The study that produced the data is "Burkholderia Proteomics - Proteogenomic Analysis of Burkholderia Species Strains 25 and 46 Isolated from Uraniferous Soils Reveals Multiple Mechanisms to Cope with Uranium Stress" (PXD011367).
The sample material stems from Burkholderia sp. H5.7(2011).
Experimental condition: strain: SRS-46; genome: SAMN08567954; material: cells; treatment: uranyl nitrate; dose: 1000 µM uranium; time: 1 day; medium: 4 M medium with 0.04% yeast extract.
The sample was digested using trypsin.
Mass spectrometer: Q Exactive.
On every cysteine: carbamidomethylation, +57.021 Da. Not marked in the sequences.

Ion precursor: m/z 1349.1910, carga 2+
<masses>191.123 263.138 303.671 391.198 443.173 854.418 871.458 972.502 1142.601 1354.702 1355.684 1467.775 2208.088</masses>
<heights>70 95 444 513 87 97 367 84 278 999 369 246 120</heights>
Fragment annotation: 1354.70 (y(13)); 1467.78 (y(14) +L); 2208.09 (y(21)); 263.14 (b(2) +YV); 391.20 (b(3) +Q); 443.17 (PTDE internal)
Sequences that fit:
  YVQVPTDEQGLLPEGLTPDLTQGAR (prob. 0.60)
Neutral mass: 2696.367 Da